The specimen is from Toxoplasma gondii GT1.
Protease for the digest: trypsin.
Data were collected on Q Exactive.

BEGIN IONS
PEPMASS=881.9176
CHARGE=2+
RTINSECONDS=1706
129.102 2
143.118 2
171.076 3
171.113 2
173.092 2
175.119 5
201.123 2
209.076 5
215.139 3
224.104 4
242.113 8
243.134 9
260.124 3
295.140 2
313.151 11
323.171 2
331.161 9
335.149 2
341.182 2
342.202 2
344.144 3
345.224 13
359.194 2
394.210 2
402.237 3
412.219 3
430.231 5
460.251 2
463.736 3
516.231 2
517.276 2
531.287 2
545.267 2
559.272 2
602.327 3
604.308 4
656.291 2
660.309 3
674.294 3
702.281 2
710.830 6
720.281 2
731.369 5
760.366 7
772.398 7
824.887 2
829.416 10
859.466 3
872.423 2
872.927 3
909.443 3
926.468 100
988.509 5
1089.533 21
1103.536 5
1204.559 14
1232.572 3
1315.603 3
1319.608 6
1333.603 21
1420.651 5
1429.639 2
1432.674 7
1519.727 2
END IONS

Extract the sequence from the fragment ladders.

The precursor's neutral mass is 1761.821 Da, given m/z 881.9176 and charge 2+.

y ions in order from the C-terminus, measured from water plus a proton (19.018):
y1 175.119: +156.101 = R
y3 345.224: +170.105 = a gap consistent with A + V, or G + L/I
y4 460.251: +115.027 = D
y5 517.276: +57.025 = G
y6 604.308: +87.032 = S
y8 772.398: +168.090 = a gap consistent with A + P
y9 829.416: +57.018 = G
y10 926.468: +97.052 = P
y11 1089.533: +163.065 = Y
y12 1204.559: +115.026 = D
y13 1333.603: +129.044 = E
y14 1432.674: +99.071 = V
Spacing between the final y ion and MH+: 330.15 = a stretch that the mass alone does not identify

b-ion ladder, read starting at the N-terminus, from a single proton (1.007):
b? 260.124: +259.117 = a gap consistent with C(+57.02) + V, or K + M, or M + Q
b? 331.161: +71.037 = A
b? 430.231: +99.070 = V
b? 559.272: +129.041 = E
b? 674.294: +115.022 = D

These singly charged ions give only part of the sequence: <259.117>AVEDYPG<168.090>SGD<170.105>R.

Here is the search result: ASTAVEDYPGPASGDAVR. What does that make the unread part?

259.117: AST, 259.117 by calculation
168.090: PA, 168.090 by calculation
170.105: AV, 170.106 by calculation
Calculated mass 1761.817 Da; observed 1761.821 Da.

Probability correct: 99%
Peak annotations:
int(AV-CO)	143.12
int(AV)	171.11
int(TA)	173.09
y(1)	175.12
b(3)-H2O	242.11
b(3)	260.12
b(4)-H2O	313.15
int(PGPA)	323.17
b(4)	331.16
int(VED)	344.14
y(3)	345.22
int(STAV)	359.19
a(5)	402.24
b(5)-H2O	412.22
b(5)	430.23
y(4)	460.25
y(10)²⁺	463.74
y(5)	517.28
y(11)²⁺	545.27
b(6)	559.27
y(6)	604.31
b(7)-H2O	656.29
b(7)	674.29
y(8)	772.40
y(9)	829.42
y(10)-NH3	909.44
y(10)	926.47
y(11)	1089.53
y(12)	1204.56
y(13)-H2O	1315.60
y(13)	1333.60
y(14)	1432.67